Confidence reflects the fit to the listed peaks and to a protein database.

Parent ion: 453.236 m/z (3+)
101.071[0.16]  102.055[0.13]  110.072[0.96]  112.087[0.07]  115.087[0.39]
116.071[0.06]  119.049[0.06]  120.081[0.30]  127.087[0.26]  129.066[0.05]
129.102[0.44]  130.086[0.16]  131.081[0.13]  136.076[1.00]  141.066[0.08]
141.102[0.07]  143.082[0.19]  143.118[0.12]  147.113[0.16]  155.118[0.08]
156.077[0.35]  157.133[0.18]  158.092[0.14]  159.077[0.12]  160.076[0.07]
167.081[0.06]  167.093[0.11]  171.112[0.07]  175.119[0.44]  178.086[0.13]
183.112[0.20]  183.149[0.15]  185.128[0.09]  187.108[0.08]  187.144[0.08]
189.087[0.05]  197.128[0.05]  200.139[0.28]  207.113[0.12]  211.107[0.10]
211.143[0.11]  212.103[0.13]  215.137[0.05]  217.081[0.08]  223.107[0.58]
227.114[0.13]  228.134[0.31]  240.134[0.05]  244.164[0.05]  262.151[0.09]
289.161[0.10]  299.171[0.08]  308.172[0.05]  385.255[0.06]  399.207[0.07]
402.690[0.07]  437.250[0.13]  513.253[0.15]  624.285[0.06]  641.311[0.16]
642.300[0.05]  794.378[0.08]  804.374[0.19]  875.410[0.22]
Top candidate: AALNLAYQNHSR, 99%
Calculated monoisotopic mass: 1356.6898 Da
Intensity explained: 41%
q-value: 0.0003
Fragment assignments: 175.119 is y(1), 262.151 is y(2), 399.207 is y(3), 513.253 is y(4), 641.311 is y(5), 804.374 is y(6), 402.690 is y(6)++, 875.410 is y(7), 143.082 is b(2), 158.092 is y(1)-NH3, 624.285 is y(5)-NH3, 115.087 is a(2), 299.171 is int(ALN), 101.071 is imm Q, 110.072 is imm H, 112.087 is imm R-NH3, 136.076 is imm Y

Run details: The enzyme used for digestion was trypsin. Acquired with HCD fragmentation.